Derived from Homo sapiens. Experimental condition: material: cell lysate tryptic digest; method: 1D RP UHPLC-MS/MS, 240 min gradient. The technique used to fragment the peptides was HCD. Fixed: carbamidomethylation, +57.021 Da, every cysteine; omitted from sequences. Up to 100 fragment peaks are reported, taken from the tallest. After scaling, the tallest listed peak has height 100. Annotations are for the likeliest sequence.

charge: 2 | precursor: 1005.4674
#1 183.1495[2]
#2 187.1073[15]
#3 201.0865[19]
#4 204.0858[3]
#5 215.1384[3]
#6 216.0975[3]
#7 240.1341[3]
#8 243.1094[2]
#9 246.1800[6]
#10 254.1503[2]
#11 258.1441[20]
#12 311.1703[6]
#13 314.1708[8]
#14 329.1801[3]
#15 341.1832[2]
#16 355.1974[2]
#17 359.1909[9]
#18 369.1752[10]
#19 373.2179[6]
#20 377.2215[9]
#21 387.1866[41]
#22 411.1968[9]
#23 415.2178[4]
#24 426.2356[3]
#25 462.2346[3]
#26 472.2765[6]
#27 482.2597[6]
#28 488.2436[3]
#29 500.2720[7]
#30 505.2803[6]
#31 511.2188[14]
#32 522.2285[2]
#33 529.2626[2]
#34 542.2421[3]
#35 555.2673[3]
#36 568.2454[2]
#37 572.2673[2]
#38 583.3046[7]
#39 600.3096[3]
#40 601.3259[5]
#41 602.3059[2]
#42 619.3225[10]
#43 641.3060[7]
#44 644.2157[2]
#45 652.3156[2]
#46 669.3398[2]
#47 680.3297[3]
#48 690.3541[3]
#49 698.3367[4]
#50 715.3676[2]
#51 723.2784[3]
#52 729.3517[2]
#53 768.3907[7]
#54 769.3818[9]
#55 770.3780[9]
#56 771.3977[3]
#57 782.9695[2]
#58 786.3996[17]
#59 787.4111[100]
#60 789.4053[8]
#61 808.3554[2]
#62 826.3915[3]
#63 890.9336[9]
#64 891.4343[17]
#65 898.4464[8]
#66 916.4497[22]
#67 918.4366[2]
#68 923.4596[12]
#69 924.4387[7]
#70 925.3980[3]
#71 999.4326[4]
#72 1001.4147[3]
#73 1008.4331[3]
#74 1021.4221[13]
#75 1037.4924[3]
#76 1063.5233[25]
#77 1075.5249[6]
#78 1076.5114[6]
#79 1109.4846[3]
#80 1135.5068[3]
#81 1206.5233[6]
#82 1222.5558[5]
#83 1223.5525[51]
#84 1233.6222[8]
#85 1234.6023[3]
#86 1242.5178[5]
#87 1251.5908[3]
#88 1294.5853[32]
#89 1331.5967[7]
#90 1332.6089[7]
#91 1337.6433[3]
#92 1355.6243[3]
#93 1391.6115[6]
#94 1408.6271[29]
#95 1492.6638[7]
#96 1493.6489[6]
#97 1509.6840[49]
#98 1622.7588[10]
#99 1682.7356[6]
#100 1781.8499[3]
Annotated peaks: 246.1800 y2; 377.2215 y3; 505.2803 y4; 619.3225 y5; 690.3541 y6; 787.4111 y7; 916.4497 y8; 1063.5233 y9; 1223.5525 y10; 1294.5853 y11; 1408.6271 y12; 1509.6840 y13; 1622.7588 y14; 187.1073 b2; 258.1441 b3; 387.1866 b4; 500.2720 b5; 601.3259 b6; 715.3676 b7; 786.3996 b8; 1222.5558 b11; 602.3059 y5-17; 770.3780 y7-17; 898.4464 y8-18; 1206.5233 y10-17; 1391.6115 y12-17; 1492.6638 y13-17; 240.1341 b3-18; 369.1752 b4-18; 482.2597 b5-18; 583.3046 b6-18; 698.3367 b7-17; 768.3907 b8-18; 769.3818 b8-17; 359.1909 a4; 472.2765 a5; 201.0865 internal-AE; 215.1384 internal-IT; 216.0975 internal-TN; 243.1094 internal-NQ; 311.1703 internal-ITN-18; 314.1708 internal-AEI; 329.1801 internal-ITN; 411.1968 internal-PANQ; 415.2178 internal-AEIT; 542.2421 internal-PANQM; 641.3060 internal-PANQMV
Assignment: SVAEITNACFEPANQMVK via the M+1 peak (prob. 90%)
Modifications: only the fixed ones